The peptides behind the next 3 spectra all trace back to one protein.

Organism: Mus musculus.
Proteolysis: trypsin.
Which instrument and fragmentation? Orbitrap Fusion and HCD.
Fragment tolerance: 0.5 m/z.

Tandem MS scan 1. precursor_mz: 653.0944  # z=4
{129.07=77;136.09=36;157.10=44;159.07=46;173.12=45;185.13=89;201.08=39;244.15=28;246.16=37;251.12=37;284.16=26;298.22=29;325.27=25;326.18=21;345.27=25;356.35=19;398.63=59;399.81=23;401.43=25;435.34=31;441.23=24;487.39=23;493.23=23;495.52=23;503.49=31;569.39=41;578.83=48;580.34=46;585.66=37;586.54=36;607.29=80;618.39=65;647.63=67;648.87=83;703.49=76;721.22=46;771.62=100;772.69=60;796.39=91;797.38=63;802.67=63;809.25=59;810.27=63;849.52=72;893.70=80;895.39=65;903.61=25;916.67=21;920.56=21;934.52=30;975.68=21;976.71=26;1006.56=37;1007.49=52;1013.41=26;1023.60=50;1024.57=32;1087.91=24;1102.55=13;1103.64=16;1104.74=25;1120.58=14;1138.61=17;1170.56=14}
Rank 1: IALHIEKEMFNLFQVTDNRYK (near certain)
Identified fragments:
{129.07=77 = y1-18;136.09=36 = imm Y;157.10=44 = a2;159.07=46 = none;173.12=45 = none;185.13=89 = b2;201.08=39 = none;244.15=28 = none;246.16=37 = none;251.12=37 = none;284.16=26 = none;298.22=29 = b3;325.27=25 = none;326.18=21 = none;345.27=25 = none;356.35=19 = none;398.63=59 = none;399.81=23 = none;401.43=25 = none;435.34=31 = b4;441.23=24 = none;487.39=23 = none;493.23=23 = none;495.52=23 = none;503.49=31 = none;569.39=41 = none;578.83=48 = none;580.34=46 = y4;585.66=37 = none;586.54=36 = none;607.29=80 = b10^2+;618.39=65 = none;647.63=67 = none;648.87=83 = prec-18^4+;703.49=76 = none;721.22=46 = none;771.62=100 = y18^3+;772.69=60 = none;796.39=91 = y6;797.38=63 = none;802.67=63 = none;809.25=59 = y19^3+;810.27=63 = none;849.52=72 = none;893.70=80 = none;895.39=65 = y7;903.61=25 = none;916.67=21 = none;920.56=21 = none;934.52=30 = b8;975.68=21 = none;976.71=26 = none;1006.56=37 = none;1007.49=52 = none;1013.41=26 = none;1023.60=50 = y8;1024.57=32 = y8 13C;1087.91=24 = y17^2+;1102.55=13 = none;1103.64=16 = none;1104.74=25 = none;1120.58=14 = none;1138.61=17 = none;1170.56=14 = y9}

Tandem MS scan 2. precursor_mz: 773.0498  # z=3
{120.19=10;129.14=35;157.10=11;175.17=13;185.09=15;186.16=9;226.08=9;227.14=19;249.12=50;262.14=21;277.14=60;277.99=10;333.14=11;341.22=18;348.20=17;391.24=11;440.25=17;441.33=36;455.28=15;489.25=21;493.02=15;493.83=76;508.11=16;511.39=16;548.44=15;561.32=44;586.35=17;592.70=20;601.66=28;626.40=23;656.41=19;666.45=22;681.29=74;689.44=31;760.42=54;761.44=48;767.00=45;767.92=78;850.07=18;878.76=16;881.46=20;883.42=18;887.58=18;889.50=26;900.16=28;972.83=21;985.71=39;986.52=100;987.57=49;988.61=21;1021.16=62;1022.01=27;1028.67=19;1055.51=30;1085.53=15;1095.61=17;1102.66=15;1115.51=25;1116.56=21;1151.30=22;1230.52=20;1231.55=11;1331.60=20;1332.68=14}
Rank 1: FEAGSKEKPLDEPEAQGLESR (near certain)
Identified fragments:
{120.19=10 = imm F;129.14=35 = none;157.10=11 = y1-18;175.17=13 = y1;185.09=15 = none;186.16=9 = none;226.08=9 = none;227.14=19 = none;249.12=50 = a2;262.14=21 = y2;277.14=60 = b2;277.99=10 = none;333.14=11 = none;341.22=18 = none;348.20=17 = b3;391.24=11 = y3;440.25=17 = none;441.33=36 = none;455.28=15 = none;489.25=21 = none;493.02=15 = none;493.83=76 = y9^2+;508.11=16 = none;511.39=16 = none;548.44=15 = none;561.32=44 = y5;586.35=17 = b16^3+;592.70=20 = none;601.66=28 = none;626.40=23 = none;656.41=19 = none;666.45=22 = b12^2+;681.29=74 = y19^3+;689.44=31 = y6;760.42=54 = y7;761.44=48 = none;767.00=45 = prec-18^3+;767.92=78 = none;850.07=18 = none;878.76=16 = none;881.46=20 = none;883.42=18 = none;887.58=18 = none;889.50=26 = y8;900.16=28 = none;972.83=21 = none;985.71=39 = y18^2+;986.52=100 = y9;987.57=49 = y9 13C;988.61=21 = none;1021.16=62 = y19^2+;1022.01=27 = none;1028.67=19 = b19^2+;1055.51=30 = none;1085.53=15 = y20^2+;1095.61=17 = none;1102.66=15 = none;1115.51=25 = y10;1116.56=21 = y10 13C;1151.30=22 = none;1230.52=20 = y11;1231.55=11 = y11 13C;1331.60=20 = b12;1332.68=14 = b12 13C}

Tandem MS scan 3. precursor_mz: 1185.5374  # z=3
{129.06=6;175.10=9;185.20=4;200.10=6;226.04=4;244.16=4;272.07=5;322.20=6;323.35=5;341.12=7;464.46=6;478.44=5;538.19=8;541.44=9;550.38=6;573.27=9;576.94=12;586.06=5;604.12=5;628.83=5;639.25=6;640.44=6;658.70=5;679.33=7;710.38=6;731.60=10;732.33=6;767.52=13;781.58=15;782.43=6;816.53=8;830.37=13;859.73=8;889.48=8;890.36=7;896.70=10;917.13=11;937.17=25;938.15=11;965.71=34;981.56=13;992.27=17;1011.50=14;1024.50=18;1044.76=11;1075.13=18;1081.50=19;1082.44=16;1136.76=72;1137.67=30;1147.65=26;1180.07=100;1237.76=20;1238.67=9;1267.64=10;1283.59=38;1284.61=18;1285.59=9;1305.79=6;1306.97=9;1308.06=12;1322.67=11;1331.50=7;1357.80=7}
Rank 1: DRWDEAGPATALPSSAGPGQGHEADGQWATSEFR (near certain)
Identified fragments:
{129.06=6 = none;175.10=9 = y1;185.20=4 = none;200.10=6 = none;226.04=4 = y3^2+;244.16=4 = a2;272.07=5 = b2;322.20=6 = y2;323.35=5 = none;341.12=7 = none;464.46=6 = b8^2+;478.44=5 = none;538.19=8 = y4;541.44=9 = y9^2+ or b10-18^2+;550.38=6 = b10^2+;573.27=9 = b4;576.94=12 = none;586.06=5 = b11^2+;604.12=5 = none;628.83=5 = none;639.25=6 = y5;640.44=6 = none;658.70=5 = none;679.33=7 = none;710.38=6 = y6;731.60=10 = none;732.33=6 = none;767.52=13 = y13^2+;781.58=15 = none;782.43=6 = none;816.53=8 = none;830.37=13 = b7;859.73=8 = none;889.48=8 = none;890.36=7 = none;896.70=10 = none;917.13=11 = none;937.17=25 = y17^2+;938.15=11 = none;965.71=34 = y18^2+;981.56=13 = none;992.27=17 = none;1011.50=14 = b21^2+;1024.50=18 = y8;1044.76=11 = y20^2+;1075.13=18 = none;1081.50=19 = y9;1082.44=16 = y9 13C;1136.76=72 = y22^2+;1137.67=30 = none;1147.65=26 = none;1180.07=100 = b24^2+;1237.76=20 = b25^2+;1238.67=9 = none;1267.64=10 = y11;1283.59=38 = b12;1284.61=18 = b12 13C;1285.59=9 = none;1305.79=6 = y26-18^2+;1306.97=9 = none;1308.06=12 = none;1322.67=11 = none;1331.50=7 = none;1357.80=7 = none}

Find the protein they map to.
Death-inducer obliterator 1 (Dido1, Q8C9B9).